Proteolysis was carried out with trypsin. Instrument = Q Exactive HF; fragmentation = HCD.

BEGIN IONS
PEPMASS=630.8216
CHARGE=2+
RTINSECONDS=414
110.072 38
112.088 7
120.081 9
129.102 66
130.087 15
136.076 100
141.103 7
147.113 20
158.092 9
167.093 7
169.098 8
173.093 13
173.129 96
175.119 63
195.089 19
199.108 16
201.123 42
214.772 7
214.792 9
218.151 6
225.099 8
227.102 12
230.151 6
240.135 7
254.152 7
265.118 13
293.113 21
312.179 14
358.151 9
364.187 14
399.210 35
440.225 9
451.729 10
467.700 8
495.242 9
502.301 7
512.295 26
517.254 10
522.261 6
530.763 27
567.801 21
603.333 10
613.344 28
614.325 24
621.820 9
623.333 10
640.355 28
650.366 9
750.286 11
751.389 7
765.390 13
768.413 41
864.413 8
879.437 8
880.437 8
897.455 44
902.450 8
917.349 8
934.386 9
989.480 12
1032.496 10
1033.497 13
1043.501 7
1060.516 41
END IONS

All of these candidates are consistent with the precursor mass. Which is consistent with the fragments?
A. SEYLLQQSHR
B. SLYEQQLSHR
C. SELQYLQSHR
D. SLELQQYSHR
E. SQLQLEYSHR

B: SLYEQQLSHR.

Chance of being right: 99%
Fragment annotation:
110.07  Imm-H
112.09  Imm-R-17
136.08  Imm-Y
158.09  y1-17
173.13  a2
175.12  y1
201.12  b2
225.10  internal-SH
265.12  internal-YE-28
293.11  internal-YE
312.18  y2
364.19  b3
399.21  y3
440.23  y7-18^2
512.30  y4
530.76  y8^2
621.82  prec-18^2
623.33  y5-17
640.36  y5
751.39  y6-17
768.41  y6
879.44  y7-18
880.44  y7-18 iso1
897.46  y7
1043.50  y8-17
1060.52  y8